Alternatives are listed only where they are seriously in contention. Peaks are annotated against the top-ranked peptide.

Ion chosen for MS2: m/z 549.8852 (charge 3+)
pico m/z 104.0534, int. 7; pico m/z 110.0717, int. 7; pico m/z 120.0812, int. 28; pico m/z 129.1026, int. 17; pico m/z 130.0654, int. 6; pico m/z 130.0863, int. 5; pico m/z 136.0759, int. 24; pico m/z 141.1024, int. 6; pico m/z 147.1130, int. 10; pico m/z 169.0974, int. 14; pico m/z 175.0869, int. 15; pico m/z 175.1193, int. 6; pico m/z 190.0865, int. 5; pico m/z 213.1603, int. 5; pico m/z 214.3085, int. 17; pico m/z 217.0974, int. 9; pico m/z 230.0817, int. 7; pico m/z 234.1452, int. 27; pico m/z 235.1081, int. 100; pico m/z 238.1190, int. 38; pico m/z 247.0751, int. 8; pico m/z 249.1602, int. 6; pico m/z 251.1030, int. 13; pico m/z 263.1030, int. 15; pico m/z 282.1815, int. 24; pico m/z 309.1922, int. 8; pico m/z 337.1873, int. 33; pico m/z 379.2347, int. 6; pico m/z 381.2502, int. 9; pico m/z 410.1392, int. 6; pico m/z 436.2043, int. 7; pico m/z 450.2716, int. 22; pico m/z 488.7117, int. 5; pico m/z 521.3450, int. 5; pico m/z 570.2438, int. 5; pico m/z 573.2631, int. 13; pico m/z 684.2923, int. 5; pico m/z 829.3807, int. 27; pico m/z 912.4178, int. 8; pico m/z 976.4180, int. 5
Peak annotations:
m/z 147.1130: y(1) +K
m/z 234.1452: y(2) +S
m/z 175.0869: y(3)(2+) +D
m/z 436.2043: y(4) +S
m/z 573.2631: y(5) +H
m/z 829.3807: y(8) +GAQ
m/z 976.4180: y(9) +M[Oxidation]
m/z 488.7117: y(9)(2+)
m/z 570.2438: y(10)(2+) +Y
m/z 263.1030: b(2) +DF
m/z 129.1026: y(1)-H2O
m/z 130.0863: y(1)-NH3
m/z 684.2923: y(6)-NH3
m/z 912.4178: y(9)-CH4SO
m/z 235.1081: a(2)
m/z 247.0751: int(MD)
m/z 410.1392: int(MDY)
m/z 104.0534: imm M
m/z 110.0717: imm H
m/z 120.0812: imm F
m/z 136.0759: imm Y
Matches:
1) DFMDYM[Oxidation]GAQHSDSK (very high)
PTMs: oxidation on M6
Elemental formula: C68H98N18O26S2
Theoretical neutral mass: 1646.6341 Da
Explained intensity: 59%
Bond coverage: 9 of 13
Protein match: Ribosomal oxygenase 1 (RIOX1, Q9H6W3)
Precursor neutral mass: 1646.634 Da

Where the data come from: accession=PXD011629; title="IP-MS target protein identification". Sample details: material: SDS-PAGE gel band of immunoprecipitate; treatment: immunoprecipitation with monoclonal antibody; extract: antibody pull-down, in-gel digest. Digestion was done with trypsin. The peptide ions were fragmented by HCD.